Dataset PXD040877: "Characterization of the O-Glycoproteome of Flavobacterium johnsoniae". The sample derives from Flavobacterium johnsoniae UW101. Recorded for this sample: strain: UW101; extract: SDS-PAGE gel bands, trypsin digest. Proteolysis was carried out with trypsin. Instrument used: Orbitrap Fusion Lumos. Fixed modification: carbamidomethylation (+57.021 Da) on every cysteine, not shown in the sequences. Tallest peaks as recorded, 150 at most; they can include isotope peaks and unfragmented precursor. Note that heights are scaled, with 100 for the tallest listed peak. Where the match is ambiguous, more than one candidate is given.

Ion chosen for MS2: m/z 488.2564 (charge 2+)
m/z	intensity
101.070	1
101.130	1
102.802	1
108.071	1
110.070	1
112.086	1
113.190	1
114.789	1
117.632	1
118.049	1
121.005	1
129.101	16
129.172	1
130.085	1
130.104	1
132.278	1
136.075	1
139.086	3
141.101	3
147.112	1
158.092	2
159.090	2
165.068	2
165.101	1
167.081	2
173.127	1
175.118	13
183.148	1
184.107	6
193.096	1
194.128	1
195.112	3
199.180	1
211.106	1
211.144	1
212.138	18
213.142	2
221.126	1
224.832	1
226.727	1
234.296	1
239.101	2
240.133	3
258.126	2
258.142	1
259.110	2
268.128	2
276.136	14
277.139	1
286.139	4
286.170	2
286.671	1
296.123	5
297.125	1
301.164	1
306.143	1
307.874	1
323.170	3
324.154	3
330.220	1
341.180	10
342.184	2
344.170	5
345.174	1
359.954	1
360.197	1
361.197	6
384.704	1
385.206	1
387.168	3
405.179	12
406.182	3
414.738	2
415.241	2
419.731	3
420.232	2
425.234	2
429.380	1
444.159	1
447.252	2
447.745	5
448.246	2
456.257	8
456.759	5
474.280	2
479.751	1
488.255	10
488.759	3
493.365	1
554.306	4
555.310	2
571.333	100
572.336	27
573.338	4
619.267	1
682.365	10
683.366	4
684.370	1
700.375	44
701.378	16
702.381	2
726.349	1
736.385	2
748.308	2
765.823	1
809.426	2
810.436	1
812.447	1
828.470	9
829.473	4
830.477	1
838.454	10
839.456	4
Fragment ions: {"175.118": "y1 +R", "361.197": "y2 +W", "474.280": "y3 +I", "571.333": "y4 +P", "286.170": "y4^2", "700.375": "y5 +E", "828.470": "y6 +K", "414.738": "y6^2", "276.136": "b2 +M(ox)K", "405.179": "b3 +E", "158.092": "y1-NH3", "344.170": "y2-NH3", "554.306": "y4-NH3", "682.365": "y5-H2O", "212.138": "b2-CH4SO", "258.126": "b2-H2O", "259.110": "b2-NH3", "341.180": "b3-CH4SO", "387.168": "b3-H2O", "456.257": "precursor-CH4SO^2", "488.255": "precursor^2", "183.148": "int PI-CO", "211.144": "int PI", "240.133": "int KE-H2O", "258.142": "int KE", "112.086": "R-NH3 immonium", "159.090": "W immonium", "213.142": "b2-CH4SO M+1", "277.139": "b2 M+1", "286.671": "y4^2 M+1", "342.184": "b3-CH4SO M+1", "345.174": "y2-NH3 M+1", "406.182": "b3 M+1", "415.241": "y6^2 M+1", "456.759": "precursor-CH4SO^2 M+1", "488.759": "precursor^2 M+1", "555.310": "y4-NH3 M+1", "572.336": "y4 M+1", "573.338": "y4 M+2", "683.366": "y5-H2O M+1", "684.370": "y5-H2O M+2", "701.378": "y5 M+1", "702.381": "y5 M+2", "829.473": "y6 M+1", "830.477": "y6 M+2"}
Sequence: M(ox)KEPIWR - 0.99
Mods: oxidation on M1; Theoretical neutral mass: 974.5008 Da; Precursor mass error: -2.6 ppm; Protein's organism: Flavobacterium johnsoniae; Observed mass: 974.498 Da